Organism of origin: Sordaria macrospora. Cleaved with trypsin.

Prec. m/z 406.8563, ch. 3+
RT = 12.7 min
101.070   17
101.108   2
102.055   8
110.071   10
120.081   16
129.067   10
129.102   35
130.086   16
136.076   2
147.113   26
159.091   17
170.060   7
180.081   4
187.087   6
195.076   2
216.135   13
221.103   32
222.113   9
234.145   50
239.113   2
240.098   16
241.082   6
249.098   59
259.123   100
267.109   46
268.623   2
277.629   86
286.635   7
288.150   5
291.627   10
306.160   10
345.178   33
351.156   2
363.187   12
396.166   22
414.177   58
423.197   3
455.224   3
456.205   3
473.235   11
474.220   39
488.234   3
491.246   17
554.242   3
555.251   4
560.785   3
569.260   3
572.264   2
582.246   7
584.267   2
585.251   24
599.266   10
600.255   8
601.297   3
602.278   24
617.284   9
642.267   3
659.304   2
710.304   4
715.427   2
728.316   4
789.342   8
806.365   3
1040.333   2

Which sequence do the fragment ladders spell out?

In neutral form, the 3+ precursor at m/z 406.8563 has a mass of 1217.547 Da.

We read the y series from the C-terminus, starting from water plus a proton (19.018):
y1 147.113: +128.095 = K
y2 234.145: +87.032 = S
y3 363.187: +129.042 = E
y4 491.246: +128.059 = Q
What is left from the last y ion to MH+: 727.31 = a gap (residues unknown)

b series, read from the N-terminus, starting from a proton (1.007):
b2 267.109: +266.102 = a gap that could be E + H
b3 414.177: +147.068 = F
b4 600.255: +186.078 = W
b5 728.316: +128.061 = Q

Combined: <266.102>FWQQESK. These steps give only the mass of each gap.

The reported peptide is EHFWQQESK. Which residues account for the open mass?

266.102 Da is EH, whose residues add up to 266.102.
Its calculated mass is 1217.547 Da, and the precursor gives 1217.547.

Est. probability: 0.99
Labelled peaks:
249.10,b2-H2O
414.18,b3
234.15,y2
267.11,b2
474.22,y4-NH3
129.10,y1-H2O
345.18,y3-H2O
147.11,y1
602.28,y5-NH3
396.17,b3-H2O
101.07,Q immonium
491.25,y4
159.09,W immonium
120.08,F immonium
130.09,y1-NH3
216.14,y2-H2O
363.19,y3
473.24,y4-H2O
110.07,H immonium
291.63,b4-H2O^2
102.06,a1
600.26,b4
582.25,b4-H2O
728.32,b5
710.30,b5-H2O
601.30,y5-H2O
572.26,a4
101.11,K immonium
239.11,a2